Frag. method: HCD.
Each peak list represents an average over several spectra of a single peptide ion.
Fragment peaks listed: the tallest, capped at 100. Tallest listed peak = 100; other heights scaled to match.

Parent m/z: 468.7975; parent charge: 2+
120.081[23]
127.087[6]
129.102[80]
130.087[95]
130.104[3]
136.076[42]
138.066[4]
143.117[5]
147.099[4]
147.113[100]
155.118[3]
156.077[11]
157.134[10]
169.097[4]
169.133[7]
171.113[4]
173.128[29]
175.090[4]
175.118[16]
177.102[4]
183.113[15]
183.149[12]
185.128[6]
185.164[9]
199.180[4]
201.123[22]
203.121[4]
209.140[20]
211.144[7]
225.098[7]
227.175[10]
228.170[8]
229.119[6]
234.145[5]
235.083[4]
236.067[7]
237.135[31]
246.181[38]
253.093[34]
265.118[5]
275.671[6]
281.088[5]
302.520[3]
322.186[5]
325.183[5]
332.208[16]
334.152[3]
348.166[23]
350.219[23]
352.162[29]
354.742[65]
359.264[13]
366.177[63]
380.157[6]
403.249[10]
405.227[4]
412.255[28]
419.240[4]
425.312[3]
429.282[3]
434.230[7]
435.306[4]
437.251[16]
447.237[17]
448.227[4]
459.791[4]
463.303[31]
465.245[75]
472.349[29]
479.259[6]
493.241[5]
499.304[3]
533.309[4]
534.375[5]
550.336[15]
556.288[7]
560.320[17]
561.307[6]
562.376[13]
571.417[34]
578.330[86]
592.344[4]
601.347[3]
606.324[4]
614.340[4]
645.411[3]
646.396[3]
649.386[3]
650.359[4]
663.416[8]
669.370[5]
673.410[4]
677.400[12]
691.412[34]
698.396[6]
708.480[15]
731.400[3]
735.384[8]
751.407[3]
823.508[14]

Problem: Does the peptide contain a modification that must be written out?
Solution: No modification to report.

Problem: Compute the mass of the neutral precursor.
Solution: (m/z − 1.00728) × 2 = 935.580 Da.

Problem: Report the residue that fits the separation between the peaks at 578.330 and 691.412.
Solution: The gap equals 113.082 and corresponds to leucine or isoleucine (L/I), which has a residue mass of 113.084.

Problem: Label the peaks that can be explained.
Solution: y1-18 = 129.10, y1-17 = 130.09, y1-18 isotope = 130.10, y1 = 147.11, internal LL-28 = 199.18, a2 = 201.12, internal HV-28 = 209.14, internal DH-28 = 225.10, internal LL = 227.18, y2-18 = 228.17, b2 = 229.12, internal HV = 237.14, y2 = 246.18, internal DH = 253.09, b3-18 = 348.17, internal HVL = 350.22, internal DHV = 352.16, y6^2+ = 354.74, y3 = 359.26, b3 = 366.18, y7-18^2+ = 403.25, y7^2+ = 412.26, internal VLLV = 425.31, a4 = 437.25, b4-18 = 447.24, p-18^2+ = 459.79, internal HVLL = 463.30, b4 = 465.25, y4 = 472.35, a5 = 550.34, b5-18 = 560.32, y5 = 571.42, b5 = 578.33, a6 = 663.42, b6-18 = 673.41, b6 = 691.41, y6 = 708.48, y7 = 823.51

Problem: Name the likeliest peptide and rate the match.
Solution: LDHVLLVK (confidence 0.99)